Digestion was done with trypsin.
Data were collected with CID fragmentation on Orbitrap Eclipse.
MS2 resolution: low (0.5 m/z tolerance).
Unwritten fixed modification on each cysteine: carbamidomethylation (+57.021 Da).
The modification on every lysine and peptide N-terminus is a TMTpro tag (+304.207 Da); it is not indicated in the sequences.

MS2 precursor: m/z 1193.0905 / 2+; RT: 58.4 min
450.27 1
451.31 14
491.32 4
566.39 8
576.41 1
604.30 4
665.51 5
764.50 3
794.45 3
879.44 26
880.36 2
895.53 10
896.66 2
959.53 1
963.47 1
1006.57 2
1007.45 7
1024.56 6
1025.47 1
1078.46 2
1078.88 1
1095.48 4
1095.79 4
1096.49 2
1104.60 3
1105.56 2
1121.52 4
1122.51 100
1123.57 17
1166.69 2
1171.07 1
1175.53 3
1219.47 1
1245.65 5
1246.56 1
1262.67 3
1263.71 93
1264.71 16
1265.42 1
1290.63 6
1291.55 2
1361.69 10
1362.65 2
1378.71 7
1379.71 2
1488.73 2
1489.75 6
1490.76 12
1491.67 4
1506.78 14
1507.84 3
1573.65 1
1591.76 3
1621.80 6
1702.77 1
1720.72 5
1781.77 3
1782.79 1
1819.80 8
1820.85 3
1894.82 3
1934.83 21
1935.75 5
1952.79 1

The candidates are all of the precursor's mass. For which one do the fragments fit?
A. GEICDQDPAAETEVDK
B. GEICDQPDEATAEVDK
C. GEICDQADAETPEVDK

Answer: A
Matching b and y ions: 28 for A, 21 for B and 21 for C.

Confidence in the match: firm
Labelled peaks: 1122.51 b_7, 1263.71 y_9, 879.44 b_5, 1934.83 b_15, 1123.57 b_7 isotope, 1264.71 y_9 isotope, 451.31 y_1, 1506.78 y_11, 1490.76 b_11, 895.53 y_5, 1361.69 b_10, 1819.80 b_14, 566.39 y_2, 1007.45 b_6, 1378.71 y_10, 1290.63 b_9, 1024.56 y_6, 1621.80 y_12, 1489.75 y_11-NH3, 1245.65 y_9-H2O, 665.51 y_3, 1720.72 b_13, 1935.75 b_15 isotope, 1491.67 b_11 isotope, 1095.48 y_7, 491.32 b_2, 604.30 b_3, 1781.77 y_13, 1820.85 b_14 isotope, 1894.82 y_14, 1104.60 b_7-H2O, 1262.67 a_9, 1591.76 b_12, 794.45 y_4, 764.50 b_4, 1507.84 y_11 isotope, 1166.69 y_8, 1362.65 b_10 isotope, 880.36 b_5 isotope, 1488.73 y_11-H2O, 1379.71 y_10 isotope, 896.66 y_5 isotope, 1291.55 b_9 isotope, 1025.47 y_6 isotope, 1702.77 b_13-H2O, 1782.79 y_13 isotope, 576.41 a_3